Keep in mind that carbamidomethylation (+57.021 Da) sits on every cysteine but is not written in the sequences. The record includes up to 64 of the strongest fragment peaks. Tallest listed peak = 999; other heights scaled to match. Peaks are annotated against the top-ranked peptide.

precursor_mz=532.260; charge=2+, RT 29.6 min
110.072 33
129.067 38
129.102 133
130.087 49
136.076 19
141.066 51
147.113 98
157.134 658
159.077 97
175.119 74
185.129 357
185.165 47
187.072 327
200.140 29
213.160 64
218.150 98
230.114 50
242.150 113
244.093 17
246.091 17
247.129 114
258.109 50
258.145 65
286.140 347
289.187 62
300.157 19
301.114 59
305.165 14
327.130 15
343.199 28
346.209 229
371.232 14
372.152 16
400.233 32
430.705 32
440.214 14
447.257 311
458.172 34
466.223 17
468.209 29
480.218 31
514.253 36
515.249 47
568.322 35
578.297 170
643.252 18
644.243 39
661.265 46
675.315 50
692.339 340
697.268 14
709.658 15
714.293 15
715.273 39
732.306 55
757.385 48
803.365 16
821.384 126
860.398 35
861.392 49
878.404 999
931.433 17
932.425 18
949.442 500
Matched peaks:
- y1 +K, 147.11
- y2 +A, 218.15
- y3 +A, 289.19
- y4 +G, 346.21
- y5 +T, 447.26
- y6 +M, 578.30
- y7 +N, 692.34
- y8 +E, 821.38
- y9 +G, 878.40
- y10 +A, 949.44
- b2 +LA, 185.13
- b3 +G, 242.15
- y1-H2O, 129.10
- y1-NH3, 130.09
- y2-H2O, 200.14
- y7-NH3, 675.32
- y8-H2O, 803.37
- y9-H2O, 860.40
- y9-H2O++, 430.71
- y10-H2O, 931.43
- y10-H2O++, 466.22
- b5-NH3, 468.21
- a2, 157.13
- internal-AG, 129.07
- internal-TG-H2O, 141.07
- internal-TG, 159.08
- internal-GE, 187.07
- internal-TGA, 230.11
- internal-EN, 244.09
- internal-NM, 246.09
- internal-AGE, 258.11
- internal-GEN, 301.11
- internal-AGEN, 372.15
Leading candidate: LAGENMTGAAK picked at isotope +1 90%
Molecular formula: C43H75N13O16S
Source protein: Apoptosis-inducing factor 1, mitochondrial (AIFM1, O95831)
Protein positions: 464-474
Order not shown by the fragments: none

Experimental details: In terms of species, the sample is from Homo sapiens. Protease: trypsin. Fragmentation = HCD.